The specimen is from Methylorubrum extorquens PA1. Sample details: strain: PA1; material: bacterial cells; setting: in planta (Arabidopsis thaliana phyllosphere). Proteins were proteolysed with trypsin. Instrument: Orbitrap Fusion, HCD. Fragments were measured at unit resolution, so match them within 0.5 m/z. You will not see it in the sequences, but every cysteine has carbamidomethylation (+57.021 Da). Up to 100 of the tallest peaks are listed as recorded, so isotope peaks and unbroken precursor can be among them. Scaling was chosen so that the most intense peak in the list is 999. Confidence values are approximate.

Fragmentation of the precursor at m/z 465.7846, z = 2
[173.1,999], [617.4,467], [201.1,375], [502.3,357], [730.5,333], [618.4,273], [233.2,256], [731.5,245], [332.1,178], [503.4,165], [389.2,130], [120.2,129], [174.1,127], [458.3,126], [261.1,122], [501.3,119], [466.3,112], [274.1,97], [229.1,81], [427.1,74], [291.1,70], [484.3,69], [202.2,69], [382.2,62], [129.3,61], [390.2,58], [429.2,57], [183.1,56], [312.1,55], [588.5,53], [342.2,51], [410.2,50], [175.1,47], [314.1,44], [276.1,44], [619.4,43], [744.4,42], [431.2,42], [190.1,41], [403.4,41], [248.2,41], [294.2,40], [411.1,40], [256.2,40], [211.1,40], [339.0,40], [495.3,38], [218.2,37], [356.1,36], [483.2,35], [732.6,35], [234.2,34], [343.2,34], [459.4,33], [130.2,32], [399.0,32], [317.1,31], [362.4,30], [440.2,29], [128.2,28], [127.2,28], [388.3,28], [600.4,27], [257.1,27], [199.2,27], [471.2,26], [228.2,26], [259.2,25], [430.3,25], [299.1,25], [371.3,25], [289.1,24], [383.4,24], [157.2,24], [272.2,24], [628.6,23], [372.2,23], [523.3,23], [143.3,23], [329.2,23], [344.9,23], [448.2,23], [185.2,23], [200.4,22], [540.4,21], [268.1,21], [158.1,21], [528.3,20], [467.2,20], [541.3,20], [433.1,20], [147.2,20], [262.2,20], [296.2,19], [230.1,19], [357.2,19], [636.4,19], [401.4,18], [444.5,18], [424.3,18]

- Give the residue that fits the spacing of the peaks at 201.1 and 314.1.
  The difference is 113.0, which corresponds to leucine or isoleucine (L/I), residue mass 113.1.

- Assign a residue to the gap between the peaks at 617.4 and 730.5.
  Spacing 113.1 -> leucine or isoleucine (L/I), residue mass 113.1.

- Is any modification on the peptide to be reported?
  No modification to report.

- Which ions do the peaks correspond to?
  173.1 a2 | 183.1 b2-18 | 201.1 b2 | 314.1 b3 | 389.2 y3 | 429.2 b4 | 502.3 y4 | 617.4 y5 | 730.5 y6

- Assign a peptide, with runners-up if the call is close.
  SLIDILTR
Match confidence: high
Other possibilities: none